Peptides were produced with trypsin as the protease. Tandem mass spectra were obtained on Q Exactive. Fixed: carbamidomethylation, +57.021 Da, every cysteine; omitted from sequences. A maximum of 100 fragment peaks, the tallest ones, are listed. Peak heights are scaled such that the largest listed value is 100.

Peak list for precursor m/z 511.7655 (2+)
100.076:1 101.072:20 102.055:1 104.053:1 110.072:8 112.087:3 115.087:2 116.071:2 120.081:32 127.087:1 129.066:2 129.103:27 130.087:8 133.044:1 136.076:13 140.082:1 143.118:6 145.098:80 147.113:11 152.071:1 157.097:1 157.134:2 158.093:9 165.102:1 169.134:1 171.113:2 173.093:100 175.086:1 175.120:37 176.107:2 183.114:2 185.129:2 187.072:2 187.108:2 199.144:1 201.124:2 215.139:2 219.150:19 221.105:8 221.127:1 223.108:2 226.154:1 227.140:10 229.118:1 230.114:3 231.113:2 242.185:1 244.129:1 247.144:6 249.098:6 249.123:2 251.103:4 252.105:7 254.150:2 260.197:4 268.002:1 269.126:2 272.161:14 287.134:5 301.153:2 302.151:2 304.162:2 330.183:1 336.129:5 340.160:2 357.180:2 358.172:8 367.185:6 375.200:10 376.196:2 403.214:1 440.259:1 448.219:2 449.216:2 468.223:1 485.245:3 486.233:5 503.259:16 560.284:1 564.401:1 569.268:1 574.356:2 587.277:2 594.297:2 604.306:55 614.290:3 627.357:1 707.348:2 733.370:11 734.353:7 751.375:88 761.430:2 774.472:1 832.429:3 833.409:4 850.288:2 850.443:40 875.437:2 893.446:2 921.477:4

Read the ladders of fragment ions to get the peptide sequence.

The precursor sits at m/z 511.7655 with charge 2+, so the neutral mass is 1021.516 Da.

y ions: C-terminus first, starting mass water plus a proton (19.018):
y1 175.120: +156.102 = R
y2 304.162: +129.042 = E
y3 375.200: +71.038 = A
y4 503.259: +128.059 = Q
y5 604.306: +101.047 = T
y6 751.375: +147.069 = F
y7 850.443: +99.068 = V
y8 921.477: +71.034 = A
From: last y ion; to: whole peptide (MH+); difference: 101.05 = T

Series: b; read from: N-terminus; start: a proton (1.007):
b2 173.093: +172.086 = maybe A + T; order not shown
b3 272.161: +99.068 = V

The matching peptide is TAVFTQAER; 1021.519 Da is its calculated mass.

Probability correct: 99%
Fragment ions:
101.072,imm(Q)
102.055,imm(E)
112.087,imm(R-NH3)
120.081,imm(F)
143.118,AV-CO internal
145.098,a2
158.093,y1-NH3
171.113,AV internal
173.093,b2
175.120,y1
219.150,VF-CO internal
221.127,FT-CO internal
230.114,TQ internal
231.113,FT-H2O internal
247.144,VF internal
249.123,FT internal
254.150,b3-H2O
272.161,b3
287.134,y2-NH3
301.153,TQA internal
304.162,y2
358.172,y3-NH3
367.185,y6-H2O²⁺
375.200,y3
448.219,FTQA internal
485.245,y4-H2O
486.233,y4-NH3
503.259,y4
587.277,y5-NH3
604.306,y5
733.370,y6-H2O
734.353,y6-NH3
751.375,y6
832.429,y7-H2O
833.409,y7-NH3
850.443,y7
921.477,y8